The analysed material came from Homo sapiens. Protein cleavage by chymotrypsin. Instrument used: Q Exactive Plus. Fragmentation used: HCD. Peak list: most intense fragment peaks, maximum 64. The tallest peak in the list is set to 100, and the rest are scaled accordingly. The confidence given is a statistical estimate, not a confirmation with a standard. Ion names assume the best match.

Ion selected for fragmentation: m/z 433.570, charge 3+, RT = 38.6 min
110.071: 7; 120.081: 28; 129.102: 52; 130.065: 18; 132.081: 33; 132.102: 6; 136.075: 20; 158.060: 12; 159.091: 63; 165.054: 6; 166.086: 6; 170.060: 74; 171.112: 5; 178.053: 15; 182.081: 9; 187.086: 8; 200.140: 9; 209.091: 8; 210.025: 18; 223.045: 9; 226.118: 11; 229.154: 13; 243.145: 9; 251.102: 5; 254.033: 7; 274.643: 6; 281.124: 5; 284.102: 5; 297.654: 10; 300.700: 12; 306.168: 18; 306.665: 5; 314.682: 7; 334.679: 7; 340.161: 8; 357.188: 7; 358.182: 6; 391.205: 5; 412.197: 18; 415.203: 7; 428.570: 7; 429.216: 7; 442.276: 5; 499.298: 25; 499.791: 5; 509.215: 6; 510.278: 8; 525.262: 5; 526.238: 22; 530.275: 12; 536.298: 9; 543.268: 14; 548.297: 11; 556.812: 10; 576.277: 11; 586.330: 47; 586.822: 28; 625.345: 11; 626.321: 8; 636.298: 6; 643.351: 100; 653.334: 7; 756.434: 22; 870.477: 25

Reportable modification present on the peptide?
No, none to report.

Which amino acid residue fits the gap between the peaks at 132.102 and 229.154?
Delta = 97.052; match: proline (P) (residue mass 97.053).

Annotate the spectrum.
132.102 [y1]; 159.091 [immonium W]; 171.112 [internal IG]; 229.154 [y2]; 243.145 [internal NK]; 284.102 [b2-NH3]; 357.188 [b6++]; 358.182 [internal SNR]; 412.197 [b3-NH3]; 415.203 [internal GSNR]; 499.298 [y4]; 499.791 [y9++]; 526.238 [b4-NH3]; 543.268 [b4]; 548.297 [y10-NH3++]; 556.812 [y10++]; 586.330 [y5]; 625.345 [y6-H2O]; 626.321 [y6-NH3]; 643.351 [y6]; 756.434 [y7]; 870.477 [y8]

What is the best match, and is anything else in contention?
WNKNIGSNRPL
Confidence: high, 99%

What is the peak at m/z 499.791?
The peak at m/z 499.791 is assigned to y9++, which represents the last 9 residues (KNIGSNRPL), charge 2+.

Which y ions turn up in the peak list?
y1, y2, y4, y5, y6, y7, y8, y9 and y10.

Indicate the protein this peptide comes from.
Succinate dehydrogenase cytochrome b560 subunit, mitochondrial (SDHC, Q99643), residues 42 to 52.

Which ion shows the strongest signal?
m/z: 643.351 | Ion: y6 | Description: the last 6 residues (GSNRPL), charge 1+